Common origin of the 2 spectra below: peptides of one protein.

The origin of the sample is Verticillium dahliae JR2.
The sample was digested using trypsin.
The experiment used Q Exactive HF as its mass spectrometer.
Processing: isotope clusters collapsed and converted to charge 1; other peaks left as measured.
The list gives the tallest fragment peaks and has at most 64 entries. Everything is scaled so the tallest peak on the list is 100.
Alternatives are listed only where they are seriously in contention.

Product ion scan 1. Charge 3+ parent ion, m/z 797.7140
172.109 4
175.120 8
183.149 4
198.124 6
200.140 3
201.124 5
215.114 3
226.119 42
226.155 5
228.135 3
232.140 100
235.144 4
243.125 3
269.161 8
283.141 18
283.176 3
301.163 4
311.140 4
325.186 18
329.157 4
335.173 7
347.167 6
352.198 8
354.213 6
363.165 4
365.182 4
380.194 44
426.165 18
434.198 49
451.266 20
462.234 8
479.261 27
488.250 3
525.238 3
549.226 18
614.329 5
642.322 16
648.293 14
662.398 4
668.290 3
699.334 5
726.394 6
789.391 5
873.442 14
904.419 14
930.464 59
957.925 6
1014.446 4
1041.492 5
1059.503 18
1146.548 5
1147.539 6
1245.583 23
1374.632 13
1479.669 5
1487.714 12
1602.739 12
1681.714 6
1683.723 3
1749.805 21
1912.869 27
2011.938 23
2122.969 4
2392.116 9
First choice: PGPQVYFDIEWEGPKVDSN(deam)GR - confident
Marked peaks:
* 175.120 = y1
* 198.124 = internal-PQ-CO
* 200.140 = internal-QV-CO
* 215.114 = y2-NH3
* 226.119 = internal-PQ
* 226.155 = internal-PK
* 228.135 = internal-QV
* 232.140 = y2
* 283.141 = internal-GPQ
* 283.176 = internal-GPK
* 311.140 = internal-YF
* 325.186 = internal-PQV
* 329.157 = y3-H2O
* 347.167 = y3
* 352.198 = a4
* 363.165 = b4-NH3
* 380.194 = b4
* 426.165 = internal-YFD
* 434.198 = y4
* 451.266 = a5
* 462.234 = b5-NH3
* 479.261 = b5
* 488.250 = internal-PQVY
* 525.238 = internal-VYFD
* 549.226 = y5
* 614.329 = a6
* 642.322 = b6
* 648.293 = y6
* 789.391 = b7
* 873.442 = y8
* 904.419 = b8
* 930.464 = y9
* 1041.492 = y10-H2O
* 1059.503 = y10
* 1146.548 = b10
* 1147.539 = y20 2+
* 1245.583 = y11
* 1374.632 = y12
* 1487.714 = y13
* 1602.739 = y14
* 1749.805 = y15
* 1912.869 = y16
* 2011.938 = y17
* 2122.969 = y18-NH3

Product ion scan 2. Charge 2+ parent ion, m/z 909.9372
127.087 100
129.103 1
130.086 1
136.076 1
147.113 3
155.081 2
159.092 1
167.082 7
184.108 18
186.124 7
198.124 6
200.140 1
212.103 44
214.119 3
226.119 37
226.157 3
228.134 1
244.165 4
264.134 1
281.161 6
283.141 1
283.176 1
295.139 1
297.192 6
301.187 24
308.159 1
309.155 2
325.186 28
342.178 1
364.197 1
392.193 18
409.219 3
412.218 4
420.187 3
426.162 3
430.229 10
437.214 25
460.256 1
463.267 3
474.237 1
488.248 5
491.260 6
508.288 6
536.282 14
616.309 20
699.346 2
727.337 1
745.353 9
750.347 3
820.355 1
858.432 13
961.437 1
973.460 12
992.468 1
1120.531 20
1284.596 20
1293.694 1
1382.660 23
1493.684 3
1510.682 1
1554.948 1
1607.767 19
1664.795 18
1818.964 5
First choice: (cam)-PGPQVYFDIEWEGPK - probable
Marked peaks:
* 127.087 = a1
* 129.103 = y1-H2O
* 130.086 = y1-NH3
* 136.076 = imm Y
* 147.113 = y1
* 155.081 = b1
* 159.092 = imm W
* 184.108 = a2
* 198.124 = internal-PQ-CO
* 200.140 = internal-QV-CO
* 212.103 = b2
* 226.119 = internal-PQ
* 226.157 = y2-H2O
* 228.134 = internal-QV
* 244.165 = y2
* 281.161 = a3
* 283.141 = internal-GPQ
* 283.176 = y3-H2O
* 301.187 = y3
* 309.155 = b3
* 325.186 = internal-PQV
* 409.219 = a4
* 412.218 = y4-H2O
* 420.187 = b4-NH3
* 426.162 = internal-YFD
* 430.229 = y4
* 437.214 = b4
* 488.248 = internal-PQVY
* 508.288 = a5
* 536.282 = b5
* 616.309 = y5
* 699.346 = b6
* 727.337 = y6-H2O
* 745.353 = y6
* 750.347 = internal-PQVYFD
* 858.432 = y7
* 961.437 = b8
* 973.460 = y8
* 1120.531 = y9
* 1382.660 = y11
* 1493.684 = y12-NH3
* 1607.767 = y13
* 1664.795 = y14

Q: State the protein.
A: Peptidyl-prolyl cis-trans isomerase (BJF96_g9547, A0A2J8BQY5).

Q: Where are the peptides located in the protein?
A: PGPQVYFDIEWEGPK (2-16), PGPQVYFDIEWEGPKVDSNGR (2-22).

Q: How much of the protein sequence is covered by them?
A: Covered: 21 of 182 residues = 12%.